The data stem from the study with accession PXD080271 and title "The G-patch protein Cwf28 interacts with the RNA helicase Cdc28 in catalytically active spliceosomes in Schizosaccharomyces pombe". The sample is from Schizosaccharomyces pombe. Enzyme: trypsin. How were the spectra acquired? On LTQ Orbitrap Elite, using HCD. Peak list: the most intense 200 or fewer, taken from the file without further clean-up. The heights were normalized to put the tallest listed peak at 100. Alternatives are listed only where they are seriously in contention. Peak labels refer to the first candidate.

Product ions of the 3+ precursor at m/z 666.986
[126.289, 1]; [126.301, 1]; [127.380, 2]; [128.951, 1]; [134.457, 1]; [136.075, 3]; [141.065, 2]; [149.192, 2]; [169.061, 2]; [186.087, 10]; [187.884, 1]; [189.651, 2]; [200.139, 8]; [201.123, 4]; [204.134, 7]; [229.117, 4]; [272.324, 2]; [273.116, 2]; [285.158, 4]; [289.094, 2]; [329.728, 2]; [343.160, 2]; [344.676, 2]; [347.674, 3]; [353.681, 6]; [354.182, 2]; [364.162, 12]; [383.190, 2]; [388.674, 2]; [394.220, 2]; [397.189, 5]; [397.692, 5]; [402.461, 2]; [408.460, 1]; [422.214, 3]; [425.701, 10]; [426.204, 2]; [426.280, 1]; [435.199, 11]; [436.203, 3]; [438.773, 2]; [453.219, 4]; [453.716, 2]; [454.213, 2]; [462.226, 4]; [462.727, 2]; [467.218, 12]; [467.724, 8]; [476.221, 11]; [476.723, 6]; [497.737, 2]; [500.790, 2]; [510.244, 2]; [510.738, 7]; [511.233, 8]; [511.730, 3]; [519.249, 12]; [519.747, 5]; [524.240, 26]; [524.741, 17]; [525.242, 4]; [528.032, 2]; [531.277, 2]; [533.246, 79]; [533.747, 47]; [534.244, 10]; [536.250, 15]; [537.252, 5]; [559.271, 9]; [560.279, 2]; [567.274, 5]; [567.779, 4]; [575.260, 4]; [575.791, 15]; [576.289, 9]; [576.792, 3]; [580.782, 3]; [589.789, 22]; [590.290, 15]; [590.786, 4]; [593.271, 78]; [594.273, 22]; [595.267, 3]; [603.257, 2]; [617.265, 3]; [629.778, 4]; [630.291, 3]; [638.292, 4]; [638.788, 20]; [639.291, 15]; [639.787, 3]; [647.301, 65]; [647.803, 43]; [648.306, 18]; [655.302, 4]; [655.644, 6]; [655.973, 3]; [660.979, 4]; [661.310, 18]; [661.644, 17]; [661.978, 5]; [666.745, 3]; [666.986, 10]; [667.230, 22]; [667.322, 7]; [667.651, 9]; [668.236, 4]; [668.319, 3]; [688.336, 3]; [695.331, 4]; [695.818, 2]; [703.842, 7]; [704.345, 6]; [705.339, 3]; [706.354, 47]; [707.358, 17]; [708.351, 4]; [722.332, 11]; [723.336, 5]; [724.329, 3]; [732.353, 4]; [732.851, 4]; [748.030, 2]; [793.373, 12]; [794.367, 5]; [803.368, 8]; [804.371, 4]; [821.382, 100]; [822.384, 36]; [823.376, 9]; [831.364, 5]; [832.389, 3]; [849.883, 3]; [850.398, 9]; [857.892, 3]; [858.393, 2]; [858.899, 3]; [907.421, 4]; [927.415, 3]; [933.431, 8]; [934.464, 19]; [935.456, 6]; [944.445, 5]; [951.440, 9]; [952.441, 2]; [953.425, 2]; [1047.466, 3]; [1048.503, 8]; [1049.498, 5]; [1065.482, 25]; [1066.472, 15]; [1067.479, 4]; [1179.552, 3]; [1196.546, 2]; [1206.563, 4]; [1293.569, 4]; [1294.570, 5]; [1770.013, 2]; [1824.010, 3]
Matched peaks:
m/z 204.134: y2
m/z 364.162: y3
m/z 435.199: y4
m/z 536.250: y5
m/z 593.271: y6
m/z 706.354: y7
m/z 353.681: y7++
m/z 821.382: y8
m/z 934.464: y9
m/z 1048.503: y10
m/z 1206.563: y12
m/z 857.892: y16++
m/z 186.087: b2
m/z 285.158: b3
m/z 422.214: b4
m/z 559.271: b5
m/z 722.332: b6
m/z 793.373: b7
m/z 397.189: b7++
m/z 850.398: b8
m/z 425.701: b8++
m/z 951.440: b9
m/z 476.221: b9++
m/z 1065.482: b10
m/z 533.246: b10++
m/z 589.789: b11++
m/z 647.301: b12++
m/z 703.842: b13++
m/z 732.353: b14++
m/z 575.260: y6-H2O
m/z 688.336: y7-H2O
m/z 344.676: y7-H2O++
m/z 803.368: y8-H2O
m/z 169.061: b2-NH3
m/z 388.674: b7-NH3++
m/z 832.389: b8-H2O
m/z 933.431: b9-H2O
m/z 467.218: b9-H2O++
m/z 1047.466: b10-H2O
m/z 524.240: b10-H2O++
m/z 580.782: b11-H2O++
m/z 638.292: b12-H2O++
m/z 638.788: b12-NH3++
m/z 695.331: b13-NH3++
m/z 394.220: a4
m/z 531.277: a5
m/z 660.979: p-H2O+++
m/z 661.310: p-NH3+++
m/z 666.986: p+++
m/z 201.123: int. ID-CO
m/z 229.117: int. ID
m/z 289.094: int. AC[+57.0215]G
m/z 343.160: int. NID
m/z 537.252: int. VHHY
m/z 136.075: imm Y
m/z 354.182: y7++ M+1
m/z 397.692: b7++ M+1
m/z 426.204: b8++ M+1
m/z 436.203: y4 M+1
m/z 476.723: b9++ M+1
m/z 524.741: b10-H2O++ M+1
m/z 525.242: b10-H2O++ M+2
m/z 533.747: b10++ M+1
m/z 534.244: b10++ M+2
m/z 560.279: b5 M+1
m/z 590.290: b11++ M+1
m/z 590.786: b11++ M+2
m/z 594.273: y6 M+1
m/z 639.291: b12-NH3++ M+1
m/z 639.787: b12-NH3++ M+2
m/z 647.803: b12++ M+1
m/z 648.306: b12++ M+2
m/z 661.644: p-NH3+++ M+1
m/z 661.978: p-NH3+++ M+2
m/z 667.322: p+++ M+1
m/z 667.651: p+++ M+2
m/z 704.345: b13++ M+1
m/z 707.358: y7 M+1
m/z 723.336: b6 M+1
m/z 732.851: b14++ M+1
m/z 804.371: y8-H2O M+1
m/z 822.384: y8 M+1
m/z 858.393: y16++ M+1
m/z 858.899: y16++ M+2
m/z 952.441: b9 M+1
m/z 1049.498: y10 M+1
Matches:
* ANVHHYAGTNIDLGTAC[+57.0215]GK - 99%
Bonds covered: 16 of 18
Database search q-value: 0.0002
Protein match: Large ribosomal subunit protein eL30A (rpl3001, P52808)
Taxon: Schizosaccharomyces pombe
Stretches of unproven order: A1-N2, G18-K19